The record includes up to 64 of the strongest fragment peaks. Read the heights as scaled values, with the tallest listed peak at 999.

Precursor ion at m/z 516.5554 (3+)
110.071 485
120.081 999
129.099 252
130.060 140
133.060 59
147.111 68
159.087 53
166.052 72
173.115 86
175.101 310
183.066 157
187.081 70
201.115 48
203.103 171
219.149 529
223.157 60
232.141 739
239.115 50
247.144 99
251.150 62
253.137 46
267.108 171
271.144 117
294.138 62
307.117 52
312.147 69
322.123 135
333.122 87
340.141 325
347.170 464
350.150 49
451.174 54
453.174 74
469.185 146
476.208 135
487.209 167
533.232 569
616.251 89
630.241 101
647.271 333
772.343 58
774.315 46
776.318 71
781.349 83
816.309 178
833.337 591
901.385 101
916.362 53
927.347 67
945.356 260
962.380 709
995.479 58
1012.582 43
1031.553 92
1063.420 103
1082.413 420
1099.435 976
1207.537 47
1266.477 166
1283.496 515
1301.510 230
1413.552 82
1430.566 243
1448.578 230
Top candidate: VFW[+15.9949]HEGENGEDGR
Confidence in the match: fairly confident
Also possible: VFWH[+15.9949]EGENGEDGR - doubtful
PTMs: oxidation on W3 | Chemical formula: C66H90N20O24 | Error: +0.4 ppm | Bonds covered: 11 of 12 | Observed mass: 1546.644 Da
Explained peaks (top candidate): Imm-F (120.081), y10+ (1099.435), y2+ (232.141), y9+ (962.380), y8+ (833.337), y5+ (533.232), a2+ (219.149), y11-H2O+ (1283.496), Imm-H (110.071), y3+ (347.170), y10-NH3+ (1082.413), y6+ (647.271), internal-W[+15.9949]H (340.141), y9-NH3+ (945.356), y12-H2O+ (1430.566), y11+ (1301.510), y12+ (1448.578), y8-NH3+ (816.309), internal-HE (267.108), internal-FW[+15.9949]H (487.209), internal-W[+15.9949]HE (469.185), y4+ (476.208), b7+ (901.385), y6-NH3+ (630.241), b2+ (247.144), internal-FW[+15.9949]HE (616.251), internal-HEGE (453.174), y7+ (776.318), internal-W[+15.9949]H-CO (312.147), b6+ (772.343), internal-W[+15.9949]HE-H2O (451.174), internal-HE-CO (239.115), internal-FW[+15.9949] (350.150)

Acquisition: Digest: trypsin.